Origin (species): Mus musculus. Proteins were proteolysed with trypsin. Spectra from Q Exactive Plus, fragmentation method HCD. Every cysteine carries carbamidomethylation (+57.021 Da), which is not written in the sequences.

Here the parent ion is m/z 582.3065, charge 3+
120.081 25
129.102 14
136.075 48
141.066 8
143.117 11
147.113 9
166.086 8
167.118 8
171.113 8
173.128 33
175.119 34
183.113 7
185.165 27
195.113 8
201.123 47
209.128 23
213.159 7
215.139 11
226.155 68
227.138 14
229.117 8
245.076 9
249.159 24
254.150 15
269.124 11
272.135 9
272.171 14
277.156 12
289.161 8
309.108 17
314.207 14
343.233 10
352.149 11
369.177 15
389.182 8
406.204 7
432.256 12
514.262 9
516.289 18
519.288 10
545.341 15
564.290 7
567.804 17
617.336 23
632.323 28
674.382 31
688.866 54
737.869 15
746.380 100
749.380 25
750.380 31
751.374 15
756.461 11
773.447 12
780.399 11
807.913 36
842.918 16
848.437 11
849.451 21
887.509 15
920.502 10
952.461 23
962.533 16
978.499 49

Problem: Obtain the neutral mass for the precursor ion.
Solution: Mass (neutral) 1743.898 Da, computed as (m/z − 1.00728) × 3.

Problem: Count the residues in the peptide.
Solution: 14 residues.

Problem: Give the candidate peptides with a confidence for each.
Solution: (+26)-NLDIERPTYTNLNR (0.85); else anything else (0.15)

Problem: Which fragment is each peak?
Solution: 136.075 = imm(Y); 141.066 = b1+; 175.119 = y1+; 201.123 = internal LD-CO; 226.155 = a2+; 229.117 = internal LD; 254.150 = b2+; 272.135 = y2-NH3+; 289.161 = y2+; 352.149 = b3-NH3+; 369.177 = b3+; 514.262 = internal DIER; 516.289 = y4+; 567.804 = y9++; 617.336 = y5+; 632.323 = y10++; 688.866 = y11++; 737.869 = y12-NH3++; 746.380 = y12++; 750.380 = b6-NH3+; 780.399 = y6+; 978.499 = y8+

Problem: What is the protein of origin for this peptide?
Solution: Tubulin alpha-1A chain (Tuba1a, P68369), residues 216 to 229; the same sequence is also encoded elsewhere (other genes: 7).

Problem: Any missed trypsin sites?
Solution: None present.

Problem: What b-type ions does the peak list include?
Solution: b1, b2 and b3.